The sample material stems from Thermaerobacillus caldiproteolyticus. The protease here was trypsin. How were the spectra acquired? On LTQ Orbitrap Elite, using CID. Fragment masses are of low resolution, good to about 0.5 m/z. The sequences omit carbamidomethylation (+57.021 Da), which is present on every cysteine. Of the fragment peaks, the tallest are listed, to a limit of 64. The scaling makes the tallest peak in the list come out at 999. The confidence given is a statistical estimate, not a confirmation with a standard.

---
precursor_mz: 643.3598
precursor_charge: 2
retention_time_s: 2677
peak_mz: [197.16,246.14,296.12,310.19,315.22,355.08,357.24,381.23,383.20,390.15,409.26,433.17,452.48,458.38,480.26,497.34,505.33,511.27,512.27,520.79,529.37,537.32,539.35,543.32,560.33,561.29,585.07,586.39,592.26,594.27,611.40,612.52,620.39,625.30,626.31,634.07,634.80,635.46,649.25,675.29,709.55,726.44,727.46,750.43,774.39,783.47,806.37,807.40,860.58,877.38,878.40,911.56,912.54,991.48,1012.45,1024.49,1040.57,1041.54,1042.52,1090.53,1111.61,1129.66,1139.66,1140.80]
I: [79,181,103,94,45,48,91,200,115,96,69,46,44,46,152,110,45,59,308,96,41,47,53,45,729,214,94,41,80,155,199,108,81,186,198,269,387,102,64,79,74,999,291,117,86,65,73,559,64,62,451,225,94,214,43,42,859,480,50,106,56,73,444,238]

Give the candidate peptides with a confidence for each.
RLIEVDGQEVK
Assignment confidence: 99%
Other contenders: none in contention

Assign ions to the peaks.
246.14 y2, 357.24 y3-H2O, 383.20 b3, 452.48 y8 2+, 512.27 b4, 520.79 b9 2+, 543.32 y5-NH3, 560.33 y5, 561.29 y5 13C, 611.40 b5, 634.80 p-H2O 2+, 675.29 y6, 709.55 b6-NH3, 726.44 b6, 727.46 b6 13C, 774.39 y7, 783.47 b7, 911.56 b8, 912.54 b8 13C, 1040.57 b9, 1041.54 b9 13C, 1129.66 y10, 1139.66 b10, 1140.80 b10 13C

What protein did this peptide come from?
DNA-directed RNA polymerase subunit beta (rpoB, A0A7W0BZG7), residues 694 to 704.

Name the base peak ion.
Peak at m/z 726.44, assigned b6: the first 6 residues (RLIEVD), charge 1+.